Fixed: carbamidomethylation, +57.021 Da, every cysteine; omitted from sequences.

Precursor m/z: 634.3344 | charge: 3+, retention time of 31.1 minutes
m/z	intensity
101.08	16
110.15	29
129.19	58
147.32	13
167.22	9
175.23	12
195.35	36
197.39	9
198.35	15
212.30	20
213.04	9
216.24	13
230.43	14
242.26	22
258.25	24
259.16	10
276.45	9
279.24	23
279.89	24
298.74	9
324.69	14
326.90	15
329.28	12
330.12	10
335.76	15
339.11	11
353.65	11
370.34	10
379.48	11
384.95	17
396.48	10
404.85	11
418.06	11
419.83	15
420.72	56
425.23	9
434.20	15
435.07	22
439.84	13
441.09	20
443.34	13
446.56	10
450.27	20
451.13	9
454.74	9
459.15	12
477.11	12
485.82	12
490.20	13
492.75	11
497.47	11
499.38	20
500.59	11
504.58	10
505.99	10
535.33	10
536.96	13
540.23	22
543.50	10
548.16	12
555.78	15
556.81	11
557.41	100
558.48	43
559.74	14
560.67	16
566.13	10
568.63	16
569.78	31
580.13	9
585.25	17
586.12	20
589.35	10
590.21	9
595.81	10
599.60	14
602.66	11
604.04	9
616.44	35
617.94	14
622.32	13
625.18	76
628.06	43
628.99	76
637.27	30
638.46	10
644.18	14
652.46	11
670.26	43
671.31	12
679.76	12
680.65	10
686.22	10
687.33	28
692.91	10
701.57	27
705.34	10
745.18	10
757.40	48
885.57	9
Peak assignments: y1 175.23, y5 557.41, y6 670.26, y7 757.40, y8 885.57, y8 2+ 443.34, y10 2+ 543.50, y13 2+ 701.57, b2 242.26, b3 370.34, b4 499.38, b6 687.33, prec-H2O 3+ 628.06, immonium H 110.15, y5 iso1 558.48, y6 iso1 671.31
Plausible peptides: {"KLQESTQTVQSLHGSTR with an M+1 precursor": "high, 85%", "none of these": "very low, 15%"}
Formula: C78H134N26O29 | Calculated monoisotopic mass: 1898.9810 Da | Cleavages seen: 10 of 16 | Protein's organism: Mus musculus | Residues the ladder does not order: K1-L2, S5-T6, T8-V9, H13-T16

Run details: Derived from Mus musculus. Recorded for this sample: material: retina; genotype: RhoP23H/WT heterozygous; health: retinitis pigmentosa model (autosomal dominant). Digested with trypsin. MS2 spectra: HCD, acquired on Orbitrap Fusion Lumos. MS2 resolution: low (0.5 m/z tolerance).